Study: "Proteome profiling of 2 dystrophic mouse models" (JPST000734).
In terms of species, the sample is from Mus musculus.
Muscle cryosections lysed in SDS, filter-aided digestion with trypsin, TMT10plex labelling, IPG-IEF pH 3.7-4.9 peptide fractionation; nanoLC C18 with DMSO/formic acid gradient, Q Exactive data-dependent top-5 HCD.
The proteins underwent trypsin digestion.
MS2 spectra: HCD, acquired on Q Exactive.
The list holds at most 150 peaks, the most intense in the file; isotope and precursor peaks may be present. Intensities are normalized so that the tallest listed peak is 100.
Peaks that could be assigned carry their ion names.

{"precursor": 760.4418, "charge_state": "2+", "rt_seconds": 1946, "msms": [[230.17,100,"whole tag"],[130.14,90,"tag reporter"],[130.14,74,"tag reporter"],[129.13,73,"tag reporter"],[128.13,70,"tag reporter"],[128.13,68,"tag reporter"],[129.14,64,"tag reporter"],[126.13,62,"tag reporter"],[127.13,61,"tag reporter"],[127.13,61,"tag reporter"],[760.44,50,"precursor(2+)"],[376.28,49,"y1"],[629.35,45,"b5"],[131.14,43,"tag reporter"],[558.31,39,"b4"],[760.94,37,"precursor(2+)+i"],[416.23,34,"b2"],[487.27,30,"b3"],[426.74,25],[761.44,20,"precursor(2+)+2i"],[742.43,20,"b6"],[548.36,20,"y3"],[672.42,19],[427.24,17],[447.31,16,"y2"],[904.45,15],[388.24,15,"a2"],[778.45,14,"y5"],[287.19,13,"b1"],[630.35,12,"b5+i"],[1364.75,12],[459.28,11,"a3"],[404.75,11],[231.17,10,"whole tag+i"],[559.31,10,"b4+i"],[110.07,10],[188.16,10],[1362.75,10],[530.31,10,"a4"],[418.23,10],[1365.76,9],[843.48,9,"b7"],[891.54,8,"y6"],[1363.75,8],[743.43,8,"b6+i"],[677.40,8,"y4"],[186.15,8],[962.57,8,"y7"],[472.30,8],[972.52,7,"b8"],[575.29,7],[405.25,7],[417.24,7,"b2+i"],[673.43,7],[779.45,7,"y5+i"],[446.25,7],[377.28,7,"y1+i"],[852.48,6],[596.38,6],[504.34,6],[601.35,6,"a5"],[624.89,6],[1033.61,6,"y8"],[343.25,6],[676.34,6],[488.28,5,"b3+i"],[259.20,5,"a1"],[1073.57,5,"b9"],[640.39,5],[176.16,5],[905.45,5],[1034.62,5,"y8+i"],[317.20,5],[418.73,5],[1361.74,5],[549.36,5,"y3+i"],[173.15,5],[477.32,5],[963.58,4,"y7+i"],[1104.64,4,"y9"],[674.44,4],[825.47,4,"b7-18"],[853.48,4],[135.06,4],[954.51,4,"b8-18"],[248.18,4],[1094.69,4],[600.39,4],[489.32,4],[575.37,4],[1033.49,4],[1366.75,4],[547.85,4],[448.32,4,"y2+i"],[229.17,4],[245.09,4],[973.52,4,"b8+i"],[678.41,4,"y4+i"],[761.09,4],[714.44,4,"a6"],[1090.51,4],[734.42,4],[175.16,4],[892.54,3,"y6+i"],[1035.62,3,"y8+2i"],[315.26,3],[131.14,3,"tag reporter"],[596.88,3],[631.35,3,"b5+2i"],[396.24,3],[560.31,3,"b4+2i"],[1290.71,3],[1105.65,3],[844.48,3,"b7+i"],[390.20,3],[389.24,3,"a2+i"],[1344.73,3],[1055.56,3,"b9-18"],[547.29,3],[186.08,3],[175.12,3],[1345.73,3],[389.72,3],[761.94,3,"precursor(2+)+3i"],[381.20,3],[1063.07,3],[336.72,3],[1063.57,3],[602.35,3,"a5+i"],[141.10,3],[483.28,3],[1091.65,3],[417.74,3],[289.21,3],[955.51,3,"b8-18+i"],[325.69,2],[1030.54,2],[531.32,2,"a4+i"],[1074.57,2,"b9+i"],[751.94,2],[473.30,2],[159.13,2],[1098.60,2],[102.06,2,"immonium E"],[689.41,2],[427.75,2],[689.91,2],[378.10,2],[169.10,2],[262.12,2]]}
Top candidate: (tmt)-GEAAALTETAK(tmt) (0.99)
Mods: a TMT 6/10/11-plex tag on the N-terminus and a TMT 6/10/11-plex tag on K11 | Bonds covered: 10 of 10 | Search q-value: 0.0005 | Species: Mus musculus | Precursor neutral mass: 1518.869 Da | Order taken from the database: none